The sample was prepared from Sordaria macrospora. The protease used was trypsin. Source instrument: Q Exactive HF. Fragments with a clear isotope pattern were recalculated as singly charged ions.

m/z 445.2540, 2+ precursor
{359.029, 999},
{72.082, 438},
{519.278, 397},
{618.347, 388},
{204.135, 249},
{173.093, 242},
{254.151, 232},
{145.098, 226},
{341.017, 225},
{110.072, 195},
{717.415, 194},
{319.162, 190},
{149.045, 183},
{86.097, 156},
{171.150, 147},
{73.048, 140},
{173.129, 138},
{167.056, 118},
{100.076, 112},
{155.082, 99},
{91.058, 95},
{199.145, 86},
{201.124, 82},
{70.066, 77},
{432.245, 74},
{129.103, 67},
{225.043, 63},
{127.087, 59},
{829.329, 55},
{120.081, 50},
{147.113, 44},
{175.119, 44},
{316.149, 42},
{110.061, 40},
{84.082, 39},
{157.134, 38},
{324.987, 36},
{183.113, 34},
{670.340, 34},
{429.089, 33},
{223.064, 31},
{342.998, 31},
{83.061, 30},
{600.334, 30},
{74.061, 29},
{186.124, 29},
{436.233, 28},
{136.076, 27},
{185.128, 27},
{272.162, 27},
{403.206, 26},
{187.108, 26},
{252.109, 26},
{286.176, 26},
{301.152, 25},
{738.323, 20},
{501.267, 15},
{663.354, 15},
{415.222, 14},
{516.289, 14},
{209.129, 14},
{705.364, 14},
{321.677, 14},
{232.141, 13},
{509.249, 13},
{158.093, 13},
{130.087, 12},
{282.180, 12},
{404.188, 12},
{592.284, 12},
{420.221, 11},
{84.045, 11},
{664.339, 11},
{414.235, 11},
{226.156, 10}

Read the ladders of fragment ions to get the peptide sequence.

Given a precursor m/z of 445.2540 and a charge of 2+, the neutral mass equals 888.493 Da.

Reading the y ions from the C-terminus, with water plus a proton (19.018) as the start:
y1 147.113: +128.095 = K
y2 204.135: +57.022 = G
y3 319.162: +115.027 = D
y4 432.245: +113.083 = L/I
y5 519.278: +87.033 = S
y6 618.347: +99.069 = V
y7 717.415: +99.068 = V
Interval from the last y ion to the full peptide (MH+): 172.09 = a gap, perhaps A + T

b series from the N-terminal end, starting value H+ (1.007):
b2 173.093: +172.086 = a gap, perhaps A + T
b3 272.162: +99.069 = V

These singly charged ions give only part of the sequence: {172.086}VVSLDGK. I and L are not distinguished.

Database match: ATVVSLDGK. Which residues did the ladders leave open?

172.086 = AT (calculated 172.085)
The peptide's calculated mass is 888.492 Da.

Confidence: 0.99
Assignments: 147.11 (y1), 204.14 (y2), 319.16 (y3), 432.25 (y4), 519.28 (y5), 618.35 (y6), 717.42 (y7), 173.09 (b2), 272.16 (b3), 129.10 (y1-H2O), 130.09 (y1-NH3), 186.12 (y2-H2O), 187.11 (y2-NH3), 301.15 (y3-H2O), 414.24 (y4-H2O), 415.22 (y4-NH3), 501.27 (y5-H2O), 600.33 (y6-H2O), 155.08 (b2-H2O), 254.15 (b3-H2O), 145.10 (a2), 171.15 (internal VV-CO), 173.13 (internal TV-CO), 183.11 (internal TV-H2O), 199.15 (internal VV), 201.12 (internal TV), 286.18 (internal VVS), 316.15 (internal SLD), 72.08 (Imm-V), 74.06 (Imm-T), 84.08 (Imm-K-NH3), 86.10 (Imm-L/I)